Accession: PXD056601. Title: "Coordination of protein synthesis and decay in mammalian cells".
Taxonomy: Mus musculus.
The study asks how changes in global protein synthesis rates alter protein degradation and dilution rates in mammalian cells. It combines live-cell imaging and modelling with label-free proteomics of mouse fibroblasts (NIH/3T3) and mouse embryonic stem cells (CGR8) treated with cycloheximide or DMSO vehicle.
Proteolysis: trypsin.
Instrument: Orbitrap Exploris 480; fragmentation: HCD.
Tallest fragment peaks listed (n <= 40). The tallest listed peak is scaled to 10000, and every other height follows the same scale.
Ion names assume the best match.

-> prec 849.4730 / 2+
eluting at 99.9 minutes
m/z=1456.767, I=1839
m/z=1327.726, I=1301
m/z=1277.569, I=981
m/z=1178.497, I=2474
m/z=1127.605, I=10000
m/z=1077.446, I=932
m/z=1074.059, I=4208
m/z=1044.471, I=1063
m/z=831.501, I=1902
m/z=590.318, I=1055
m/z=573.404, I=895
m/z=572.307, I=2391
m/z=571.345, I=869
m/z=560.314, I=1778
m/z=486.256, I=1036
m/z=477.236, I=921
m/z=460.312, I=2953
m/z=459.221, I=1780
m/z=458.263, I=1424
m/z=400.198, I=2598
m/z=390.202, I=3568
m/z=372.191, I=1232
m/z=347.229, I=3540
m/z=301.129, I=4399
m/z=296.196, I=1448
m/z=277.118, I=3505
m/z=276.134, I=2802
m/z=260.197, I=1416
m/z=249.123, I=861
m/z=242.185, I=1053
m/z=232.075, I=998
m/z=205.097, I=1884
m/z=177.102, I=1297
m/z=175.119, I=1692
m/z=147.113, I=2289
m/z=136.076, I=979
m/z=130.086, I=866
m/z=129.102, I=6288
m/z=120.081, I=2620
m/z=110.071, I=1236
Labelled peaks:
m/z 175.119: y1
m/z 242.185: b2
m/z 458.263: b4
m/z 560.314: y5
m/z 571.345: b5
m/z 1127.605: y10
m/z 1327.726: y12
m/z 1456.767: y13
Possible sequences:
#1 IKESLPIELDQLSGR, fairly high, 90%
PTMs: none; Elemental formula: C74H128N20O25; Precursor error: -2.7 ppm; Source protein: Oxidation resistance protein 1 (Oxr1, Q4KMM3); Protein positions: 282-296; Protein's organism: Mus musculus
Likely co-fragmented peptide: GFAFVTFDDHDSVDK (2+), giving y1 147.113, b2 205.097, b3 276.134, y9 1077.446, y10 1178.497, y11 1277.569